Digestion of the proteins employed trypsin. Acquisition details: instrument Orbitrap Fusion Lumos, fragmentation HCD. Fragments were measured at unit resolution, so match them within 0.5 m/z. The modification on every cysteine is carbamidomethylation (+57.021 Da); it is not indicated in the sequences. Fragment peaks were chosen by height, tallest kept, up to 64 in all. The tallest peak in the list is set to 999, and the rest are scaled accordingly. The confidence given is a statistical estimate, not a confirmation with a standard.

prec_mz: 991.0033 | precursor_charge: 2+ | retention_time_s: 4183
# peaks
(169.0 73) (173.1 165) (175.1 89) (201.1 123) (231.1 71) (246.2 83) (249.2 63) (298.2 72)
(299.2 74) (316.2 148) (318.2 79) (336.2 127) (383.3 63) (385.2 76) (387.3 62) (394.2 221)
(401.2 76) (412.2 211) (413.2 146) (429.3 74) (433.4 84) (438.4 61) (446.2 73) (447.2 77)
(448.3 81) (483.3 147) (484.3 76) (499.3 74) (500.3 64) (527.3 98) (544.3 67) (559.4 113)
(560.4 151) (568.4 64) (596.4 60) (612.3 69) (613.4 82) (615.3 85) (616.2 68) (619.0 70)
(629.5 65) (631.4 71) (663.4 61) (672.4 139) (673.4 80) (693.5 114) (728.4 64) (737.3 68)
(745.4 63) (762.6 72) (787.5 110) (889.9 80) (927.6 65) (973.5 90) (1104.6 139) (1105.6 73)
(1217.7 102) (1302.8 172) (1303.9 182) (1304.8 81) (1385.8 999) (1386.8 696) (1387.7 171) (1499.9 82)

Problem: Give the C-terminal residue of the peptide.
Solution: Arginine, R.

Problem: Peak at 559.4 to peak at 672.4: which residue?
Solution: The spacing comes out at 113.0. That corresponds to leucine or isoleucine (L/I), residue mass 113.1.

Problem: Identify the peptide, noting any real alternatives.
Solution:
1. FTYALPALDSDDIAALER [99%]

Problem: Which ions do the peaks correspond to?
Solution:
y1: 175.1
b2-H2O: 231.1
b2: 249.2
b3-H2O: 394.2
b3: 412.2
b4: 483.3
y5: 559.4
a5: 568.4
b5: 596.4
y6: 672.4
y6 M+1: 673.4
b6: 693.5
y7: 787.5
y10: 1104.6
y10 M+1: 1105.6
y11: 1217.7
y13: 1385.8
y13 M+1: 1386.8

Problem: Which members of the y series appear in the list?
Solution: y1, y5, y6, y7, y10, y11 and y13.

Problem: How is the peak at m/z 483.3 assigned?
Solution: The peak at m/z 483.3 comes from b4, that is, the first 4 residues (FTYA), charge 1+.

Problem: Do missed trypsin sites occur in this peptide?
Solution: There are none.